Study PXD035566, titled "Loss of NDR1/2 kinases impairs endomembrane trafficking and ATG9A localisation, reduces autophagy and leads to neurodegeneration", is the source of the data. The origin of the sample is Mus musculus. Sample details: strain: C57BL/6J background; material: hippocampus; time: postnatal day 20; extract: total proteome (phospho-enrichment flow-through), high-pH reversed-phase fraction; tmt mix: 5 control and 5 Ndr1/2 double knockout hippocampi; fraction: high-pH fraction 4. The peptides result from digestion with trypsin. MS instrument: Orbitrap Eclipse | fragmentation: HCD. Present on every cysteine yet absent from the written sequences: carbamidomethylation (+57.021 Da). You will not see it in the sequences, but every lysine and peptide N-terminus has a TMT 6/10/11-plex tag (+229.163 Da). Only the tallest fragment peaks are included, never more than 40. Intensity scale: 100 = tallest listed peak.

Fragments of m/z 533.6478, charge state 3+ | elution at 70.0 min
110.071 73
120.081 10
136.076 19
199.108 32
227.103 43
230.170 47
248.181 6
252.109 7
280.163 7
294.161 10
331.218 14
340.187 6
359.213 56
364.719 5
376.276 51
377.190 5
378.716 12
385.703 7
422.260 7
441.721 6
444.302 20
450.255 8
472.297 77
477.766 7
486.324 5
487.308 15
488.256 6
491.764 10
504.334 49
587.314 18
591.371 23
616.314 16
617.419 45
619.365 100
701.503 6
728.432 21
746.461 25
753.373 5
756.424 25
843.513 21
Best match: EIFHPEIQK
Conf.: 0.99
Other candidates: nothing close
Formula: C69[13C]8H121N15[15N]2O19
Monoisotopic mass: 1597.9234 Da
Precursor mass error: -1.1 ppm
Explained intensity: 85%
Bond coverage: 8 of 8
From protein: GTPase-activating Rap/Ran-GAP domain-like protein 3 (Garnl3, Q3V0G7)
Location: 204-212
Protein's organism: Mus musculus
Residues the ladder does not order: none
Peak labels:
- b(3), 619.365
- b(2), 472.297
- Imm-H, 110.071
- b(1), 359.213
- y(1), 376.276
- y(2), 504.334
- whole tag, 230.170
- y(3), 617.419
- PE internal, 227.103
- PE-CO internal, 199.108
- y(4), 746.461
- b(4), 756.424
- a(3), 591.371
- a(4), 728.432
- y(5), 843.513
- a(2), 444.302
- y(2)-NH3, 487.308
- a(1), 331.218
- b(4)^2, 378.716
- Imm-F, 120.081
- b(6)^2, 491.764
- y(5)^2, 422.260
- PEI internal, 340.187
- y(2)-H2O, 486.324